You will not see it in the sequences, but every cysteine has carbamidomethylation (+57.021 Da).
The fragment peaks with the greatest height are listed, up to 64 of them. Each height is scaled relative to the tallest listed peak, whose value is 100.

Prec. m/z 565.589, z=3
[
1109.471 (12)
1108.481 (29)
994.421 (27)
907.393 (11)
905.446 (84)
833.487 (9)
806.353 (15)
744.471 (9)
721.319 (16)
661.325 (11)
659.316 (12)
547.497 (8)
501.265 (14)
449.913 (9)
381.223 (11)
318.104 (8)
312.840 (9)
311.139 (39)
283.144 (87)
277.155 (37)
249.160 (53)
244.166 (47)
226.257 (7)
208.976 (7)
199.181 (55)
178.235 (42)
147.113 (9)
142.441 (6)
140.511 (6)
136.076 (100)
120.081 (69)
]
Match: FYLYNSTM[Oxidation]DYHPK (prob. 0.99)
Mods: oxidation on M8
Calculated mass: 1693.7446 Da
Backbone bonds with an ion: 9 of 12
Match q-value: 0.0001
Observed mass: 1693.745 Da
Residues the ladder does not order: F1-Y2, L3-Y4, D9-Y10
Ion assignments:
[
1109.471 (12) ?
1108.481 (29) y9
994.421 (27) y8
907.393 (11) y7
905.446 (84) ?
833.487 (9) ?
806.353 (15) y6
744.471 (9) ?
721.319 (16) ?
661.325 (11) ?
659.316 (12) y5
547.497 (8) ?
501.265 (14) ?
449.913 (9) ?
381.223 (11) y3
318.104 (8) ?
312.840 (9) ?
311.139 (39) b2
283.144 (87) a2
277.155 (37) int YL
249.160 (53) int YL-CO
244.166 (47) y2
226.257 (7) ?
208.976 (7) ?
199.181 (55) ?
178.235 (42) ?
147.113 (9) y1
142.441 (6) ?
140.511 (6) ?
136.076 (100) immonium Y
120.081 (69) immonium F
]

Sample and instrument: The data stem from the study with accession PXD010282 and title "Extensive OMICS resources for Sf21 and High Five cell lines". Species listed for the study: Spodoptera frugiperda and Trichoplusia ni. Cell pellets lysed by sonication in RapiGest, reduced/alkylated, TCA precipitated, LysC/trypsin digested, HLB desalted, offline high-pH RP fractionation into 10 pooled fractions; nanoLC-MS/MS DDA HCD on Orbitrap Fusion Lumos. Recorded for this sample: strain: High Five; material: cells; extract: tryptic peptides, high pH reversed-phase prefractionated; method: MaxQuant Andromeda peak list, HCD FTMS. The protein sample was treated with trypsin for digestion. Where isotope peaks gave a fragment's charge, it was converted to its singly charged m/z.